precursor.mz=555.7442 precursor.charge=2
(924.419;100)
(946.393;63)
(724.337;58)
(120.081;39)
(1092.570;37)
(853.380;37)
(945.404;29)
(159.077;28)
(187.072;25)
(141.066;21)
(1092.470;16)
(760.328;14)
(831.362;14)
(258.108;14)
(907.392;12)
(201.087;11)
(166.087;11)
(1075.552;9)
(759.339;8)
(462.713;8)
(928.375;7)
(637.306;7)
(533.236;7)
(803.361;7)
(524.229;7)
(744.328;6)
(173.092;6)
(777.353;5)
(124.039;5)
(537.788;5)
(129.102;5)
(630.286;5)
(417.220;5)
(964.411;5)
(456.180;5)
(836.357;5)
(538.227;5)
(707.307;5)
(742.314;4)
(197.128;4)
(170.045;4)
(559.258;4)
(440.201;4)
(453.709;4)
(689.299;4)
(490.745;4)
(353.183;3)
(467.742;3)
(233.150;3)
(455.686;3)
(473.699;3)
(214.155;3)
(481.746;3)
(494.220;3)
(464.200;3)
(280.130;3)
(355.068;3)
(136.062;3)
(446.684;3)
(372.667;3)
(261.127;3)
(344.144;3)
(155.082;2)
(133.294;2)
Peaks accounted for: 166.087 y1, 280.130 y2, 637.306 y5, 724.337 y6, 853.380 y7, 924.419 y8, 462.713 y8^2+, 187.072 b2, 258.108 b3, 630.286 b6, 744.328 b7, 372.667 b7^2+, 831.362 b8, 945.404 b9, 707.307 y6-NH3, 836.357 y7-NH3, 907.392 y8-NH3, 453.709 y8-H2O^2+, 928.375 b9-NH3, 464.200 b9-H2O^2+, 159.077 a2, 803.361 a8, 173.092 int(EA-CO), 201.087 int(EA), 120.081 F immonium
Peptide: GEAESRNSNF
ID confidence: high
Mods: none
Molecular formula: C44H67N15O19
Intensity explained: 60%
Protein match: E3 ubiquitin-protein ligase makorin-1 (MKRN1, Q9UHC7)
Residues: 147-156
Protein's organism: Homo sapiens

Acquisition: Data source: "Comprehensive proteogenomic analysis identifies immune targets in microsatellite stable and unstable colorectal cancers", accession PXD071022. The sample was prepared from Homo sapiens. No protease step here; the peptides were measured undigested. Source instrument: Orbitrap Ascend.